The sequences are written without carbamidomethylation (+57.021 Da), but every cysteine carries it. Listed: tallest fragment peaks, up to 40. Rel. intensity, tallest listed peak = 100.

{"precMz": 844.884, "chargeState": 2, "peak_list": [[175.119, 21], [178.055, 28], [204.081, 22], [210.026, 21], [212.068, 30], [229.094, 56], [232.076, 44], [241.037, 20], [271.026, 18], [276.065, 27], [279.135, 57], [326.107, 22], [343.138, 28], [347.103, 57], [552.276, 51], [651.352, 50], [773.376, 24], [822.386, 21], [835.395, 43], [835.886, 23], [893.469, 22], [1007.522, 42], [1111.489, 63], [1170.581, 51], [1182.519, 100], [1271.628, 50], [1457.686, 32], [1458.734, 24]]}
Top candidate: ACDATYNEIVTFER (99%)
Modified residues: only the fixed ones
Share of listed intensity explained: 47%
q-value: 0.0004
Species: Homo sapiens
Neutral mass: 1687.753 Da
Termini: one end was not made by the enzyme
Assignments: y(1) = 175.119, y(4) = 552.276, y(5) = 651.352, y(7) = 893.469, y(8) = 1007.522, y(9) = 1170.581, y(10) = 1271.628, y(12) = 1457.686, b(2) = 232.076, b(3) = 347.103, a(2) = 204.081, prec-H2O^2 = 835.886, internal-CD = 276.065

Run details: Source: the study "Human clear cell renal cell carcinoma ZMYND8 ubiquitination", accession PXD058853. The sample was obtained from Homo sapiens. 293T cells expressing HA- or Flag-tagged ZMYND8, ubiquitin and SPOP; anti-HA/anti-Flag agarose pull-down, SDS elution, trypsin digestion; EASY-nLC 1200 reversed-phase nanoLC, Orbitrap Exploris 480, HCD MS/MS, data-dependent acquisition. Conditions of this sample: strain: HEK293T; material: cell lysate immunoprecipitate; genotype: overexpression of tagged ZMYND8, ubiquitin and SPOP. Peptides were produced with trypsin as the protease. The software merged each recognised isotope cluster into one peak at charge 1.